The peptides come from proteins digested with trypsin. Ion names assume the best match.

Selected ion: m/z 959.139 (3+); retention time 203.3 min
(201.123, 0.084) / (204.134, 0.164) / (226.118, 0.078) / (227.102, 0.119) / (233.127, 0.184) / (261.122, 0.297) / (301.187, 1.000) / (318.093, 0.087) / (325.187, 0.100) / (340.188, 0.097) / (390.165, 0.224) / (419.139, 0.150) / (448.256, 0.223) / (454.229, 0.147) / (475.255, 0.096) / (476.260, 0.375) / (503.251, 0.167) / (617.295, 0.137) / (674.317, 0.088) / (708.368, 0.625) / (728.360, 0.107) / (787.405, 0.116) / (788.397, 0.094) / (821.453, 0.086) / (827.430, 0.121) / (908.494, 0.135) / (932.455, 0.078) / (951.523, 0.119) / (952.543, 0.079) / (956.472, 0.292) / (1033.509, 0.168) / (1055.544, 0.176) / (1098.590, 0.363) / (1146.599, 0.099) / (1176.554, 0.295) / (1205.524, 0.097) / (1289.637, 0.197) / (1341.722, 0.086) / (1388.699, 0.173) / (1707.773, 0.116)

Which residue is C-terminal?
Lysine [K].

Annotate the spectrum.
204.134 is y2, 301.187 is y3, 448.256 is y4, 708.368 is y6, 821.453 is y7, 908.494 is y8, 1055.544 is y9, 261.122 is b2, 390.165 is b3, 503.251 is b4, 728.360 is b7, 827.430 is b8, 956.472 is b9, 1176.554 is b11, 1289.637 is b12, 1707.773 is b16, 233.127 is a2, 475.255 is a4, 201.123 is internal-SL, 226.118 is internal-PGA, 227.102 is internal-PE, 318.093 is internal-SDD, 325.187 is internal-PGAV, 340.188 is internal-PEI, 419.139 is internal-TSDD, 454.229 is internal-PGAVE, 617.295 is internal-PGAVEY

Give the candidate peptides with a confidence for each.
1) YPEIPGAVEYGITSDDLFSLPYFPGK 99%

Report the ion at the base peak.
m/z 301.187 represents y3, namely the last 3 residues (PGK), charge 1+.

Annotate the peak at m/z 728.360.
m/z 728.360 is b7: the first 7 residues (YPEIPGA), charge 1+.